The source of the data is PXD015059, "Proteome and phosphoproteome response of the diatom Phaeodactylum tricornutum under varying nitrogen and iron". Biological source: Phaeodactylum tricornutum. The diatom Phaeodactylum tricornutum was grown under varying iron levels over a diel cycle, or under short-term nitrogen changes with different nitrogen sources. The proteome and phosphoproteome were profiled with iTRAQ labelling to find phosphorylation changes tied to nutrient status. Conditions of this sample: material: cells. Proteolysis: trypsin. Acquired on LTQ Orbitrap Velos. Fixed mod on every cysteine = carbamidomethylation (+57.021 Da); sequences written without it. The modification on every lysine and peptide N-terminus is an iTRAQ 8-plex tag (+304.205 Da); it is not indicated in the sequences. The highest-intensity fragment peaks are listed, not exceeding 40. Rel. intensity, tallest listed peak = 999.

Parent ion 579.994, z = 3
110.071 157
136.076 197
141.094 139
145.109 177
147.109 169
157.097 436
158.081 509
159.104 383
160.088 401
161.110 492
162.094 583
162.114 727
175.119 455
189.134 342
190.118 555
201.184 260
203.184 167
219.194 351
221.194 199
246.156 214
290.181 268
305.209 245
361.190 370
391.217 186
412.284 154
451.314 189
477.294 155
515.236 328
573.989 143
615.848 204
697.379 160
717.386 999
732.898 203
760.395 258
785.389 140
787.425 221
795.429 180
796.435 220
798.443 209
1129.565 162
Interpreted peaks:
175.12  y1 +R
785.39  y6
477.29  b3²⁺ +SKE
615.85  b5²⁺ +YN
697.38  b6²⁺ +Y
732.90  b7²⁺ +A
573.99  parent-H2O³⁺
136.08  immonium Y
305.21  tag ion
Proposed peptides:
1. SKEYNYAVR - 90%
Elemental formula: C64[13C]14H124N20[15N]2O22; Calculated mass: 1736.9671 Da; Bonds covered: 5 of 8; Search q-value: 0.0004; Protein: Transmembrane 9 superfamily member (RabX1, B7G0A0); Location: 121-129; Species: Phaeodactylum tricornutum; Neutral mass: 1736.960 Da; Order taken from the database: S1-E3, Y4-N5